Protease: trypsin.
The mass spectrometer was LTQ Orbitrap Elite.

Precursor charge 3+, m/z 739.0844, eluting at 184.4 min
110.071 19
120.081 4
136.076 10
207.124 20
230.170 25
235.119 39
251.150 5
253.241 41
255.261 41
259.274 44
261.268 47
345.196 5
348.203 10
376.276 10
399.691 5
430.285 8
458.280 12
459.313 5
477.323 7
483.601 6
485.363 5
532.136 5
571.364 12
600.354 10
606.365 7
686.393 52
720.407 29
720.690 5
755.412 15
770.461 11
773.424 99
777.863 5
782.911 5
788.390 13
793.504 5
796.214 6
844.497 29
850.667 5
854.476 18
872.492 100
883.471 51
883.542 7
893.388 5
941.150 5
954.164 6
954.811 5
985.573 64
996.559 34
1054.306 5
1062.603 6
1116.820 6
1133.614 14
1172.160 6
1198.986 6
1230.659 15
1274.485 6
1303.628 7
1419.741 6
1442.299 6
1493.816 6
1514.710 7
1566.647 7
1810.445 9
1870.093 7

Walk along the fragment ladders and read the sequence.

With m/z 739.0844 and charge 3+, the precursor has a neutral mass of 2214.231 Da.

In the y series, reading runs from the C-terminus and begins at water plus a proton (19.018):
y1 376.276: +357.258 = K(+229.16)
y2 477.323: +101.047 = T
y3 606.365: +129.042 = E
y4 720.407: +114.042 = N
y5 883.471: +163.064 = Y
y6 996.559: +113.088 = L/I
y7 1133.614: +137.055 = H
y8 1230.659: +97.045 = P
Delta mass, final y ion to intact peptide (MH+): 984.58 = an unassigned stretch

Reading from the N-terminal end, the b series starts at a proton (1.007):
b1 345.196: +344.189 = D with the terminal +229.16
b2 458.280: +113.084 = L/I
b3 571.364: +113.084 = L/I
b4 686.393: +115.029 = D
b5 773.424: +87.031 = S
b6 872.492: +99.068 = V
b7 985.573: +113.081 = L/I

The peptide in the match is [TMT6plex]-DLLDSVLPHLYNETK[TMT6plex], at 2214.230 Da by calculation. Telling L from I takes more than these masses.

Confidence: confident, 99%
Interpreted peaks:
* 376.276 = y1
* 477.323 = y2
* 606.365 = y3
* 720.407 = y4
* 883.471 = y5
* 996.559 = y6
* 1133.614 = y7
* 1230.659 = y8
* 345.196 = b1
* 458.280 = b2
* 571.364 = b3
* 686.393 = b4
* 773.424 = b5
* 872.492 = b6
* 985.573 = b7
* 459.313 = y2-H2O
* 755.412 = b5-H2O
* 854.476 = b6-H2O
* 430.285 = a2
* 844.497 = a6
* 207.124 = int. PH-CO
* 235.119 = int. PH
* 251.150 = int. HL
* 348.203 = int. LPH
* 110.071 = Imm-H
* 136.076 = Imm-Y
* 230.170 = intact tag